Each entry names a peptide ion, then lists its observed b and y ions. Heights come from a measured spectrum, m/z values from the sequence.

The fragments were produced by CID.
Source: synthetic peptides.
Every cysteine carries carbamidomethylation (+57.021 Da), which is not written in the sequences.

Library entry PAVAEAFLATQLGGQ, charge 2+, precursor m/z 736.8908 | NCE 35
261.1194	5	y3+
268.1656	6	b3+
339.2027	5	b4+
374.2034	12	y4+
468.2453	12	b5+
502.2620	17	y5+
539.2824	17	b6+
603.3097	90	y6+
674.3468	71	y7+
686.3508	66	b7+
787.4308	46	y8+
799.4349	85	b8+
870.4720	100	b9+
934.4993	22	y9+
971.5197	28	b10+
1005.5364	12	y10+
1099.5782	21	b11+
1134.5790	4	y11+
1205.6161	8	y12+
1212.6624	21	b12+
1269.6837	8	b13+
1326.7052	10	b14+

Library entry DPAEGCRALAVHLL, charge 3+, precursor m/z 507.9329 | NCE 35
213.0870	11	b2+
245.1860	8	y2+
284.1241	17	b3+
333.2209	1	y6++
368.7394	1	y7++
382.2449	7	y3+
393.6636	6	b7++
413.1667	22	b4+
429.1822	16	b8++
446.7900	3	y8++
470.1881	76	b5+
481.3133	9	y4+
485.7242	16	b9++
521.2427	5	b10++
526.8053	5	y9++
552.3504	19	y5+
555.3160	62	y10++
570.7770	3	b11++
619.8373	47	y11++
630.2188	6	b6+
639.3064	39	b12++
655.3559	100	y12++
665.4344	6	y6+
695.8484	23	b13++
703.8823	3	y13++
736.4716	3	y7+
786.3199	3	b7+
857.3571	4	b8+
1140.5466	2	b11+

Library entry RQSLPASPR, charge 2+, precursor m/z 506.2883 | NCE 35
175.1190	20	y1+
272.1717	20	y2+
359.2037	5	y3+
372.1990	5	b3+
419.2325	30	b8++
485.2831	50	b4+
527.2936	35	y5+
640.3777	15	y6+
653.3729	30	b6+
727.4097	40	y7+
740.4050	100	b7+
837.4577	20	b8+
855.4683	70	y8+